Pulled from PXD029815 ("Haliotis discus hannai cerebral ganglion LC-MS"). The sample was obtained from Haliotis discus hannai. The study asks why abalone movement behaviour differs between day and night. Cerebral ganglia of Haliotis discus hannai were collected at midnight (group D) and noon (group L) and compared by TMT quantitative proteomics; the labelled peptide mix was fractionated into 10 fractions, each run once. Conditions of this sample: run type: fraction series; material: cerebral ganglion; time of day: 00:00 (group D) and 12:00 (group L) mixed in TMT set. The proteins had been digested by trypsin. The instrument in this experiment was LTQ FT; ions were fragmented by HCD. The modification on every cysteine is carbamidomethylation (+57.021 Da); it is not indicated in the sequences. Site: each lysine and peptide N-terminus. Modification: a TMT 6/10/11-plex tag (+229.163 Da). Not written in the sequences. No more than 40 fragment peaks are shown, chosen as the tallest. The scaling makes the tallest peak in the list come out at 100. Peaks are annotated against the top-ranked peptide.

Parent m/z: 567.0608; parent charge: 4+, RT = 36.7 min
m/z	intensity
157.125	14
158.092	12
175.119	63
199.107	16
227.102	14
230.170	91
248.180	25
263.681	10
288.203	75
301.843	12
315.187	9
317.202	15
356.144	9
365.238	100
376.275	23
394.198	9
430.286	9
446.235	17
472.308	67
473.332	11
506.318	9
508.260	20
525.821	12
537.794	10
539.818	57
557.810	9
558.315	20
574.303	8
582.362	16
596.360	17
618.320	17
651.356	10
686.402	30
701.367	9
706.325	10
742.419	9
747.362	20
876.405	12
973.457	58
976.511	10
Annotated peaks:
y1 +R: 175.119
y2 +L: 288.203
y5 +TND: 618.320
y6 +E: 747.362
y7 +E: 876.405
y8 +P: 973.457
b5++: 539.818
b6++ +L: 596.360
y1-NH3: 158.092
b8-H2O++: 686.402
PEE internal: 356.144
cleaved tag: 230.170
Match: KNVDYLTPEETNDLR (0.99)
Calculated monoisotopic mass: 2264.2054 Da
Error: +3.8 ppm
Backbone bonds with an ion: 8 of 14
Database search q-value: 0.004